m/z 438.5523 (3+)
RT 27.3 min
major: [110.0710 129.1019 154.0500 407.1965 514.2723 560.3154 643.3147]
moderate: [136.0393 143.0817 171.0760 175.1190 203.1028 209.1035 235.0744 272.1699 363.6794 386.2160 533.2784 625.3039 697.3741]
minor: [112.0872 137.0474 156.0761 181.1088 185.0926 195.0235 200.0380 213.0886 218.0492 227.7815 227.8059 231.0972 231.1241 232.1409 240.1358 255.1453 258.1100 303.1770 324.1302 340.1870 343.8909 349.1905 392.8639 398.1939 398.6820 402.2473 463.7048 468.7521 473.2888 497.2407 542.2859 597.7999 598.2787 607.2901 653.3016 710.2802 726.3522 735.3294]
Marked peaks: 175.12 is y(1) +R; 303.18 is y(2) +Q; 402.25 is y(3) +V; 473.29 is y(4) +A; 560.32 is y(5) +S; 697.37 is y(6) +H; 349.19 is y(6)++; 542.29 is y(9)++ +EEK; 231.10 is b(2) +TE; 340.19 is y(6)-H2O++; 468.75 is y(8)-H2O++; 533.28 is y(9)-H2O++; 597.80 is y(10)-H2O++; 213.09 is b(2)-H2O; 497.24 is b(9)-H2O++; 203.10 is a(2); 110.07 is imm(H); 112.09 is imm(R-NH3)
Sequences that fit: {"TEEEKHSAVQR": "99%"}
Formula: C53H88N18O21; Monoisotopic mass: 1312.6371 Da; Precursor error: -1.6 ppm; Bond coverage: 7 of 10; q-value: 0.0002; From protein: Ataxin-2-like protein (Atxn2l, Q7TQH0); Protein positions: 320-330; Taxon: Mus musculus; Residues whose order the peaks leave open: T1-E2, E3-K5

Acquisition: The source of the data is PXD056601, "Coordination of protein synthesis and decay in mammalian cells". The specimen is from Mus musculus. Digestion was done with trypsin. The instrument in this experiment was Orbitrap Exploris 480; ions were fragmented by HCD.